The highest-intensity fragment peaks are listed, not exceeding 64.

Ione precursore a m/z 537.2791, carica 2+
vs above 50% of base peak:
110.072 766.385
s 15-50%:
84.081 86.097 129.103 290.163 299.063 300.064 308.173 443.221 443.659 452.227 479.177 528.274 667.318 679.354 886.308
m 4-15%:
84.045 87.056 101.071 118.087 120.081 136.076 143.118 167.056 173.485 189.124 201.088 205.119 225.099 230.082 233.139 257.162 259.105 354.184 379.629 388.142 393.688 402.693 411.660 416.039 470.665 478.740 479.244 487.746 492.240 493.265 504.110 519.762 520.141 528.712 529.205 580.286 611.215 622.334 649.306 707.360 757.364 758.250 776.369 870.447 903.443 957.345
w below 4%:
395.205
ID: GLHSGNFSRV (99%)
Modified residues: none | Elemental formula: C46H72N16O14 | Monoisotopic mass: 1072.5414 Da | Precursor mass error: +2.1 ppm | Intensity explained: 48% | Cleavages seen: 5 of 9 | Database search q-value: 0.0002 | Protein match: Protein FAM83D (FAM83D, Q9H4H8) | Residues: 561-570 | Protein's organism: Homo sapiens | Neutral mass: 1072.544 Da
What each peak is: 118.087 y1, 622.334 y5, 679.354 y6, 766.385 y7, 903.443 y8, 308.173 b3, 395.205 b4, 452.227 b5, 478.740 b9++, 257.162 y2-NH3, 443.221 y8-H2O++, 290.163 b3-H2O, 143.118 a2, 528.274 parent-H2O++, 225.099 int(HS), 259.105 int(SGN), 86.097 imm L/I, 87.056 imm N, 110.072 imm H, 120.081 imm F

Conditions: Organism(s): Homo sapiens. Sample conditions: run type: fraction series; strain: SK-N-MC expressing HLA-A*02:01; material: cells; health: Ewing sarcoma; treatment: interferon gamma; dose: 100 IU/mL; time: 24 h; extract: HLA class I peptides (bb7.2 immunoprecipitation); fraction: 4. The peptides were analyzed without enzymatic digestion. Fragmentation by HCD; spectra measured on Orbitrap Fusion.